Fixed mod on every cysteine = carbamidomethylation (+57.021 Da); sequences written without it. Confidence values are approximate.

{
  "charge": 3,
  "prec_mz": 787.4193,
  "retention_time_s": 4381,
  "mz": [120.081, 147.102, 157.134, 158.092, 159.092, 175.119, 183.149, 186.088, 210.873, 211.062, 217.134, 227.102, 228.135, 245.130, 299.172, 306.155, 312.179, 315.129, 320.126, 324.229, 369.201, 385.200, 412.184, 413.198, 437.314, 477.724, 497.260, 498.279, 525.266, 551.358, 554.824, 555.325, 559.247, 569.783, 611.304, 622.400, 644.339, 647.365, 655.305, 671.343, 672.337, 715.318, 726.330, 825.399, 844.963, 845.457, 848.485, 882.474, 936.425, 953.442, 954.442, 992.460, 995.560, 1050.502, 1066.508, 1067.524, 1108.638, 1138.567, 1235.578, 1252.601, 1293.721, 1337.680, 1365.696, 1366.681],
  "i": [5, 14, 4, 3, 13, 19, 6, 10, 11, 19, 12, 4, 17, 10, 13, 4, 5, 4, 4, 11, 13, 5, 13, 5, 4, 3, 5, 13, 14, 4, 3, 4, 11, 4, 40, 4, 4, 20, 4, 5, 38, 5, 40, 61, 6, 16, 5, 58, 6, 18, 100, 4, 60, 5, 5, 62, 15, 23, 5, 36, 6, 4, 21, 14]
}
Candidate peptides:
1) FPEGQLPLILNALEVDNQGHR: 0.95
2) PFEGQLPLILNALEVDNQGHR: 0.05
The peaks leave doubt about the order of one residue pair.
Modifications: none | Calculated mass: 2359.2284 Da | Error: +3.2 ppm | Explained intensity: 80% | Cleavages seen: 16 of 20 | Measured neutral mass: 2359.236 Da | Residues whose order the peaks leave open: F1-P2, E3-Q5, P7-L8
Explained peaks, assuming the first:
954.44	y8
1067.52	y9
825.40	y7
995.56	b9
882.47	b8
611.30	y5
726.33	y6
672.34	b6
1252.60	y11
1138.57	y10
1365.70	y12
175.12	y1
228.14	int. LN
1108.64	b10
525.27	y9-18^2+
412.18	int. PEGQ
369.20	y3
299.17	int. GQL
217.13	a2
324.23	int. LPL
559.25	b5
186.09	int. GQ
245.13	b2
1293.72	b12
936.43	y8-18
844.96	y15^2+
120.08	imm F
1235.58	y11-17
413.20	y7^2+
312.18	y2
1050.50	y9-17
497.26	y4
644.34	a6
227.10	int. PE
551.36	int. PLILN
655.31	b6-17
306.16	y5^2+
315.13	int. EGQ
437.31	int. LPLI
569.78	y10^2+
477.72	y8^2+
158.09	y1-17

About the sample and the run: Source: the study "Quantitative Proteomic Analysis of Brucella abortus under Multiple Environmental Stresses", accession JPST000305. Taxon: Brucella abortus. Digest: trypsin. Instrument used: Q Exactive.